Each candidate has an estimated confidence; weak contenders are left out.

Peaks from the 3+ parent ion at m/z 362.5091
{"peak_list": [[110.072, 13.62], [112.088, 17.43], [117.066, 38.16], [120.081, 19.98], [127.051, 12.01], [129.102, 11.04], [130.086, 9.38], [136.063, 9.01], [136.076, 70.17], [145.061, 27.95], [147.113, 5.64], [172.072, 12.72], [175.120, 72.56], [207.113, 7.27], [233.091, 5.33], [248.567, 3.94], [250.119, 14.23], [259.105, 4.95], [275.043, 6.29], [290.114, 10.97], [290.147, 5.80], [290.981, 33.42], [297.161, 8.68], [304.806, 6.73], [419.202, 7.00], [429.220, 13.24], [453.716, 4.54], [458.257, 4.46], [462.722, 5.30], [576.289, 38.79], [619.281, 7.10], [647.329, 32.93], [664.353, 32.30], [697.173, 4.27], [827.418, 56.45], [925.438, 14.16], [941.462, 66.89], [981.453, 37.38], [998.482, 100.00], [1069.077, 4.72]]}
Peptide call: SGNYAFRDR
ID confidence: almost certain, 99%
Chemical formula: C46H68N16O15
Monoisotopic mass: 1084.5050 Da
Precursor mass error: +0.4 ppm
Measured neutral mass: 1084.505 Da
Order not shown by the fragments: F6-R7
Ion assignments: 112.088 R-NH3 immonium, 117.066 a2, 120.081 F immonium, 127.051 b2-H2O, 136.076 Y immonium, 145.061 b2, 172.072 int(GN), 175.120 y1, 259.105 b3, 290.147 y2, 297.161 y4++, 419.202 int(FRD), 429.220 y3-NH3, 462.722 y7-NH3++, 576.289 y4-NH3, 647.329 y5-NH3, 664.353 y5, 827.418 y6, 941.462 y7, 981.453 y8-NH3, 998.482 y8

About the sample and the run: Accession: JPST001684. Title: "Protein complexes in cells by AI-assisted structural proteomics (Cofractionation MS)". The sample derives from Bacillus subtilis subsp. subtilis str. 168. Sample details: strain: 168. Proteins were cut into peptides with trypsin. Tandem mass spectra were obtained on Q Exactive.